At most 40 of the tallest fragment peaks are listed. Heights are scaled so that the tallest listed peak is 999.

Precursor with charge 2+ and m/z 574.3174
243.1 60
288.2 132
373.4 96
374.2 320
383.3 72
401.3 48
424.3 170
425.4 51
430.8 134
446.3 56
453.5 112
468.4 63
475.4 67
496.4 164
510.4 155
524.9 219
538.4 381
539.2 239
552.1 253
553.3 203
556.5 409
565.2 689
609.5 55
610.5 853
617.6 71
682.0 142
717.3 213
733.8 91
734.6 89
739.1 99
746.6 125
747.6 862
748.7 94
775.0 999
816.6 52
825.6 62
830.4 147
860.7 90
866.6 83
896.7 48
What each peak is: 496.4 [y4], 610.5 [y6 +GG], 747.6 [y7 +H], 374.2 [y7++], 860.7 [y8 +I], 430.8 [y8++], 524.9 [y10++ +GM], 288.2 [b3 +VGM], 401.3 [b4 +I], 538.4 [b5 +H], 866.6 [b9], 373.4 [a4], 510.4 [a5], 565.2 [precursor-H2O++], 748.7 [y7 M+1]
Peptide call: VGMIHGGLTPR[Label:13C(6)15N(4)], 99%
Modifications: a heavy SILAC label on R11
Formula: C43[13C]6H84N12[15N]4O13S
Calculated mass: 1146.6207 Da
Precursor error: -0.4 ppm
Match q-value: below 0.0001
Neutral mass: 1146.620 Da
Order not fixed by the main ion series: G2-M3, L8-T9, P10-R11

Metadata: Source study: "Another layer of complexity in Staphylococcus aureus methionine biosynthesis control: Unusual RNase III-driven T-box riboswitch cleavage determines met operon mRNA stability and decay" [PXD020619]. Source organism: Staphylococcus aureus subsp. aureus str. Newman. Sample details: strain: Newman; material: cells; medium: chemically defined medium without methionine; treatment: methionine addition after methionine deprivation; dose: 10 mM methionine. Peptides were produced with trypsin as the protease. Expect fragment mass errors of up to 0.5 m/z.